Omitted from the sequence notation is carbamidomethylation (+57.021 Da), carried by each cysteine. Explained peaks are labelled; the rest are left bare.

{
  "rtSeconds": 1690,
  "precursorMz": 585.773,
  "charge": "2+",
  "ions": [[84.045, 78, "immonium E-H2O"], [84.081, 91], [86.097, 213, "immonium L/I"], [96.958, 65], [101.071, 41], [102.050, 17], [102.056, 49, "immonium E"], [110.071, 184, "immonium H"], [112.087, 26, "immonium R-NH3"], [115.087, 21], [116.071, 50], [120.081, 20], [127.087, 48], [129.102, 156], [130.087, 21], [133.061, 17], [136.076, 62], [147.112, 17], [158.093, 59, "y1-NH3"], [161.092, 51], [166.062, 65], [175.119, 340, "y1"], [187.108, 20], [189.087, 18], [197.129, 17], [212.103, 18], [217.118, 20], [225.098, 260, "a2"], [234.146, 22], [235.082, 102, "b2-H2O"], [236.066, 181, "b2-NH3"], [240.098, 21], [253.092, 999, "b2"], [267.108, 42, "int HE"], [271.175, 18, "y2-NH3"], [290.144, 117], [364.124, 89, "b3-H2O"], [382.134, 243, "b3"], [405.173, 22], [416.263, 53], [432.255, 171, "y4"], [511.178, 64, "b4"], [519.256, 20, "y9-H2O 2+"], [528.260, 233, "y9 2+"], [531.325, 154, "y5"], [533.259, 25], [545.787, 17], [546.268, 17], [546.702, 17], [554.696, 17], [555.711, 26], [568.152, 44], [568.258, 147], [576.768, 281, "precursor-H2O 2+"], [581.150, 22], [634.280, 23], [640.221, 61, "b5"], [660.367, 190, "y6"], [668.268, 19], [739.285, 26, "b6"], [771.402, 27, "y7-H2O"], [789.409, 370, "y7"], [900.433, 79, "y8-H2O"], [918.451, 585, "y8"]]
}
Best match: N[Deamidated]HEEEVGSLR
Match probability: 99%
Elemental formula: C47H75N15O20 | Monoisotopic mass: 1169.5313 Da | Matched intensity: 78% | Source protein: Keratin, type I cuticular Ha2 (KRT32, Q14532) | Residues: 233-242 | Precursor neutral mass: 1169.531 Da

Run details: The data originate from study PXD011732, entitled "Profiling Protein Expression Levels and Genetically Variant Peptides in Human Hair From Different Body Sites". Origin (species): Homo sapiens. The digest was prepared with trypsin. Fragmentation: HCD; instrument: Q Exactive.